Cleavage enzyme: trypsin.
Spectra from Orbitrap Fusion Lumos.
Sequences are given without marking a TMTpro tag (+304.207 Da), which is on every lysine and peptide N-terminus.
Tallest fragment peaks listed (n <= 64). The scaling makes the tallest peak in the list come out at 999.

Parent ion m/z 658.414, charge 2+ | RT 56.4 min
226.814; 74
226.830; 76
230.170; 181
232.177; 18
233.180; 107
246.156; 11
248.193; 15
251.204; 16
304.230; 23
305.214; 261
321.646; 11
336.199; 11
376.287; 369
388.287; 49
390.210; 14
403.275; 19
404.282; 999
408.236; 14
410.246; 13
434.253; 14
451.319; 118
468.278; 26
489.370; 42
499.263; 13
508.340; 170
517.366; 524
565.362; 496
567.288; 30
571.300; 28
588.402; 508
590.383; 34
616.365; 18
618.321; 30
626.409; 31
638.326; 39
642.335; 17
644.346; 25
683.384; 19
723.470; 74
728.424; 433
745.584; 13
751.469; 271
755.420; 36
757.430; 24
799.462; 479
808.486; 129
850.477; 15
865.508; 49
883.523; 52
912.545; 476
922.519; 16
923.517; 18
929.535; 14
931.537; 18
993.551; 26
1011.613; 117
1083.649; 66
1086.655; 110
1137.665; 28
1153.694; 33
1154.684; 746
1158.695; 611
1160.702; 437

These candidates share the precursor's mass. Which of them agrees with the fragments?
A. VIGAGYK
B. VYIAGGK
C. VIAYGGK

Answer: C

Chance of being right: 0.99
Assignments: 305.214 [whole tag], 376.287 [a(1)], 404.282 [b(1)], 451.319 [y(1)], 489.370 [a(2)], 508.340 [y(2)], 517.366 [b(2)], 565.362 [y(3)], 588.402 [b(3)], 723.470 [a(4)], 728.424 [y(4)], 751.469 [b(4)], 799.462 [y(5)], 808.486 [b(5)], 865.508 [b(6)], 912.545 [y(6)]